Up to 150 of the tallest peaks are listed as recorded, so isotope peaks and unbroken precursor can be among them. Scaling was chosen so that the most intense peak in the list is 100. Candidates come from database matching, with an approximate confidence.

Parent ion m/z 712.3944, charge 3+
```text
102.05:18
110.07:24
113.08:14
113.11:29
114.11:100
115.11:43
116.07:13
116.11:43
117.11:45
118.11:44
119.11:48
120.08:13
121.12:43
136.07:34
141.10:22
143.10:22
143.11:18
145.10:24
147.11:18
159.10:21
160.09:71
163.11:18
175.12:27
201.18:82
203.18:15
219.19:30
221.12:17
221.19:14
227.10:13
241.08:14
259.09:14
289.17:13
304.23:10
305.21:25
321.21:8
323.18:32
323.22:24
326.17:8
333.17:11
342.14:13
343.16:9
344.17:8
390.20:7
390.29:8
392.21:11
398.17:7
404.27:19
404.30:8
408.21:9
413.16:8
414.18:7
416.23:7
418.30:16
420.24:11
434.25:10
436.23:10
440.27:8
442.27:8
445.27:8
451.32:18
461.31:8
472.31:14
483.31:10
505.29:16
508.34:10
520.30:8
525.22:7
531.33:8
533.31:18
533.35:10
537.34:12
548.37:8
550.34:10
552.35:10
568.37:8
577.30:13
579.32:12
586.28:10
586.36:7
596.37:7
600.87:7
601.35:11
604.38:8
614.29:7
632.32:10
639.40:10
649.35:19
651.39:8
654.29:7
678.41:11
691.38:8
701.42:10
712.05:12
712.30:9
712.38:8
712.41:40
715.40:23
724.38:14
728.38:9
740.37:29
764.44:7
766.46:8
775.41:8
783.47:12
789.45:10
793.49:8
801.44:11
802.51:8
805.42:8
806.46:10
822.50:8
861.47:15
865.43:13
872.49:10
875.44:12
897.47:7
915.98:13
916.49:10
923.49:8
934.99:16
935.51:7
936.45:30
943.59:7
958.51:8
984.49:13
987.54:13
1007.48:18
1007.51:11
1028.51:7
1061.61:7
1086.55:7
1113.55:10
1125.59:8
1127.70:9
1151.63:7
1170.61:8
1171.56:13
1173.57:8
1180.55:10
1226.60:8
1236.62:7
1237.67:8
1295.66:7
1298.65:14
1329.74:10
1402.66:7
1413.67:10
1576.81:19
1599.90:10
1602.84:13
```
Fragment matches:
113.11,tag reporter
114.11,tag reporter
115.11,tag reporter
116.11,tag reporter
117.11,tag reporter
118.11,tag reporter
119.11,tag reporter
121.12,tag reporter
136.07,imm(Y)
175.12,y1
289.17,y2
305.21,intact tag
390.29,a1
418.30,b1
436.23,y3
483.31,b3++
533.31,b2
632.32,y5-NH3
649.35,y5
865.43,y7
936.45,y8
1007.48,y9
1602.84,y11
Candidate: (+304.21)-LDK(+304.21)YAASENVFNR
Estimated confidence: 90%
Error: -0.9 ppm | Explained intensity: 29% | Backbone bonds with an ion: 10 of 12 | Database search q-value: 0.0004 | Species: Mus musculus | Residues whose order the peaks leave open: S7-E8, N9-V10

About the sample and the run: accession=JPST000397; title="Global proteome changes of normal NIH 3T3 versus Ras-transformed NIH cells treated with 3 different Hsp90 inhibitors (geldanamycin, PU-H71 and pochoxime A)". Source species: Mus musculus. Sample details: material: cultured fibroblast cells; time: 24 h treatment; medium: DMEM with 10% fetal bovine serum; mixed in run: normal NIH-3T3 and Ras-transformed NIH-3T3 cells treated with vehicle (DMSO), geldanamycin, PU-H71 or pochoxime A. Peptides were generated by digestion with trypsin. The instrument in this experiment was TripleTOF 5600.